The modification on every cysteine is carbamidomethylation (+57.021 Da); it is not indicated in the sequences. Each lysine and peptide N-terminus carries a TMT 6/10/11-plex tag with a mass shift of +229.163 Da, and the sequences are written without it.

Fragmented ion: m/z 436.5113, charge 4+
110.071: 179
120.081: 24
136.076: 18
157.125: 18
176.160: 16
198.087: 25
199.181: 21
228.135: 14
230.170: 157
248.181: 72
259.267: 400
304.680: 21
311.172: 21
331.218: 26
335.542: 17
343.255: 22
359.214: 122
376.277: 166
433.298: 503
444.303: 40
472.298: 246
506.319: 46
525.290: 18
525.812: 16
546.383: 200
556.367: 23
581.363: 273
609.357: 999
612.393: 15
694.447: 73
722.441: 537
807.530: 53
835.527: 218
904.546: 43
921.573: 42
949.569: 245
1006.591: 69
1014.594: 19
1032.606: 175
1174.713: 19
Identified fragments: [(110.07, "imm. H"), (228.14, "internal LN"), (230.17, "intact tag"), (331.22, "a(1)"), (359.21, "b(1)"), (376.28, "y(1)"), (433.30, "y(2)"), (444.30, "a(2)"), (472.30, "b(2)"), (525.81, "b(7)++"), (546.38, "y(3)"), (581.36, "a(3)"), (609.36, "b(3)"), (694.45, "a(4)"), (722.44, "b(4)"), (807.53, "a(5)"), (835.53, "b(5)"), (921.57, "a(6)"), (949.57, "b(6)"), (1032.61, "b(7)-H2O")]
Peptide call: ELHLLNTM(+15.99)LGK
Assignment confidence: 99%
Could also be: none
Modifications: oxidation on M8
Molecular formula: C72[13C]8H137N17[15N]2O21S
Theoretical neutral mass: 1742.0166 Da
Protein: Catabolite control protein A (ccpA, P25144)
Protein's organism: Bacillus subtilis
Observed mass: 1742.016 Da

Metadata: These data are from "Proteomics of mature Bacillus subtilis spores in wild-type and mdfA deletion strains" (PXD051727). The sample material stems from Bacillus subtilis PY79. The sample: strain: PY79; material: mature spores; extract: high pH reversed-phase peptide fraction; fraction: 6. Digestion was done with trypsin. Acquisition instrument: Orbitrap Fusion.